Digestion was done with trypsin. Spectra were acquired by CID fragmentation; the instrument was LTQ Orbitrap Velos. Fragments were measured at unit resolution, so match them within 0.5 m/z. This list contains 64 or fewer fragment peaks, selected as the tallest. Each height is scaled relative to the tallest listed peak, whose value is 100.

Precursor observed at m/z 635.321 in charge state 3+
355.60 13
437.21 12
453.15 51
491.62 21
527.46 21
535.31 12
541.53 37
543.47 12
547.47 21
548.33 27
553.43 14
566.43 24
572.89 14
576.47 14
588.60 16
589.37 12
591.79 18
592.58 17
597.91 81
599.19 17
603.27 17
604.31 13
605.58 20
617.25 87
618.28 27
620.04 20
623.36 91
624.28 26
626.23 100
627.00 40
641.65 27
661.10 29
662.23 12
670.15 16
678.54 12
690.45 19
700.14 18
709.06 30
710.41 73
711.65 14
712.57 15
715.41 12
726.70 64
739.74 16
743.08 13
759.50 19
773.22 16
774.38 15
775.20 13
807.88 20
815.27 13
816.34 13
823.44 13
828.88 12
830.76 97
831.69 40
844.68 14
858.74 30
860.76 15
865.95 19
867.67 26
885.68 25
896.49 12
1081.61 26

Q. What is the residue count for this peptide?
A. Length: 17 residues.

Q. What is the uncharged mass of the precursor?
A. Neutral mass = 3 × (m/z − 1.00728) = 1902.941 Da.

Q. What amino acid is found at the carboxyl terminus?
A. Residue: arginine (R).

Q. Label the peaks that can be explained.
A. 623.36 [y5]; 597.91 [b11 2+]; 710.41 [y6]; 726.70 [b14 2+]; 453.15 [y3]; 541.53 [b10 2+]; 641.65 [b12 2+]; 548.33 [y4-H2O]; 624.28 [y5 isotope]; 867.67 [y15 2+]; 1081.61 [b10]; 566.43 [y4]; 807.88 [b15 2+]; 670.15 [b13 2+]; 823.44 [y7]

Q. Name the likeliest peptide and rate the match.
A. AVDYIHDAPVLSGIYDR (confident, 99%)

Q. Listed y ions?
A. y3, y4, y5, y6, y7 and y15.